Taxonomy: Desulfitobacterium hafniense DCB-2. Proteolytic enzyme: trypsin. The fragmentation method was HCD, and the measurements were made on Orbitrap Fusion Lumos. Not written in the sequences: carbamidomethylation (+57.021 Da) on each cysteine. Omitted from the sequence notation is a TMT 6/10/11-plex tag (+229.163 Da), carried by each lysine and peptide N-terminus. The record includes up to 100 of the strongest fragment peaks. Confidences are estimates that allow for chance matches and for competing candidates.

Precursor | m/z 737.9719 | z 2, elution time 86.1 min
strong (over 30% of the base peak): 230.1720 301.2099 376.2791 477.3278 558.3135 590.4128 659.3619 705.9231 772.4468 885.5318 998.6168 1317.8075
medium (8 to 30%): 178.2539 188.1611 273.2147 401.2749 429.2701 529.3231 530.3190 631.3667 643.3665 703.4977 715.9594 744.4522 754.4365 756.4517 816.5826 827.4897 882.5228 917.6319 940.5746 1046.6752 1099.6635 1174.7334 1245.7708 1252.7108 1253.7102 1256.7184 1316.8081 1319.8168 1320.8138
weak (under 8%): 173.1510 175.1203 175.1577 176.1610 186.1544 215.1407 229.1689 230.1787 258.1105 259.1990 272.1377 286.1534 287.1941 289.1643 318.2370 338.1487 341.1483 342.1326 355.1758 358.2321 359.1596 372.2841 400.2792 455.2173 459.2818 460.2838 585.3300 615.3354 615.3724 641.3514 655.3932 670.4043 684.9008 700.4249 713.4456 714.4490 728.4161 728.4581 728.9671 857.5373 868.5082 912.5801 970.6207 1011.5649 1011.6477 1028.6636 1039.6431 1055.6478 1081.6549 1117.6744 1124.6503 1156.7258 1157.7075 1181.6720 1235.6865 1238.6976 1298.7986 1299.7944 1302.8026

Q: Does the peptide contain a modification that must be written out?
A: Nope.

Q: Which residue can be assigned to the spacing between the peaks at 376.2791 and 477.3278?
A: The spacing comes out at 101.0487. That corresponds to threonine (T), residue mass 101.0477.

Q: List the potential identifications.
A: AQETLLITK, probability 0.99

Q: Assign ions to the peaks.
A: 215.1407 -> int TL, 230.1720 -> whole tag, 258.1105 -> int QE, 273.2147 -> a(1), 301.2099 -> b(1), 341.1483 -> int QET-H2O, 359.1596 -> int QET, 376.2791 -> y(1), 400.2792 -> y(5)-NH3^2, 401.2749 -> a(2), 429.2701 -> b(2), 477.3278 -> y(2), 530.3190 -> a(3), 558.3135 -> b(3), 590.4128 -> y(3), 631.3667 -> a(4), 641.3514 -> b(4)-H2O, 659.3619 -> b(4), 703.4977 -> y(4), 728.9671 -> precursor-H2O^2, 744.4522 -> a(5), 754.4365 -> b(5)-H2O, 772.4468 -> b(5), 816.5826 -> y(5), 857.5373 -> a(6), 868.5082 -> b(6)-NH3, 885.5318 -> b(6), 917.6319 -> y(6), 970.6207 -> a(7), 998.6168 -> b(7), 1028.6636 -> y(7)-H2O, 1046.6752 -> y(7), 1081.6549 -> b(8)-H2O, 1099.6635 -> b(8), 1156.7258 -> y(8)-H2O, 1157.7075 -> y(8)-NH3, 1174.7334 -> y(8)

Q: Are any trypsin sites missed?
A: Zero missed sites.